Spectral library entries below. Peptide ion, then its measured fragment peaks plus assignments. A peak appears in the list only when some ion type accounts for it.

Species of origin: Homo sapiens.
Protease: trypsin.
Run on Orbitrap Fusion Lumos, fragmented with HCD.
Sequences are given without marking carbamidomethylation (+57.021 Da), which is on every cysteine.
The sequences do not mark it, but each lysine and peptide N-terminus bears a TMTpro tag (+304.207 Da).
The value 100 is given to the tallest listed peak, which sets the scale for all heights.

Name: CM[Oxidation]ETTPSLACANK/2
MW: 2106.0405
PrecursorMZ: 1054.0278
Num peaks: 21
305.214 8 cleaved tag
451.319 21 y1
465.245 9 b1
565.364 13 y2
612.281 6 b2
636.398 12 y3
677.325 9 b3-CH4SO
741.321 6 b3
778.372 11 b4-CH4SO
796.431 13 y4
842.374 8 b4
867.466 11 y5
879.421 22 b5-CH4SO
943.417 18 b5
963.518 5 y6-NH3
1022.028 100 parent-CH4SO++
1164.636 50 y8
1176.594 5 b8-CH4SO
1247.628 10 b9-CH4SO
1265.680 10 y9
1366.732 6 y10
Certainty: 0.99

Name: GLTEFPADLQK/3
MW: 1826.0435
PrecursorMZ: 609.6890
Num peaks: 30
120.081 40 immonium F
141.102 8 int(PA-CO)
169.097 8 int(PA)
281.679 5 y2-NH3++
284.124 65 int(PAD)
305.215 6 cleaved tag
362.236 6 b1
397.208 5 int(PADL)
431.193 6 int(FPAD)
451.320 63 y1
475.320 12 b2
488.293 12 y6++
525.267 4 int(PADLQ)
558.357 7 b3-H2O
561.368 5 y2-H2O
562.352 20 y2-NH3
576.368 14 b3
579.379 50 y2
677.415 9 a4
687.399 8 b4-H2O
692.462 16 y3
705.410 100 b4
807.490 21 y4
824.484 19 a5
834.468 4 b5-H2O
852.478 82 b5
878.526 9 y5
975.579 10 y6
1020.568 5 b7
1135.594 16 b8
Certainty: 0.99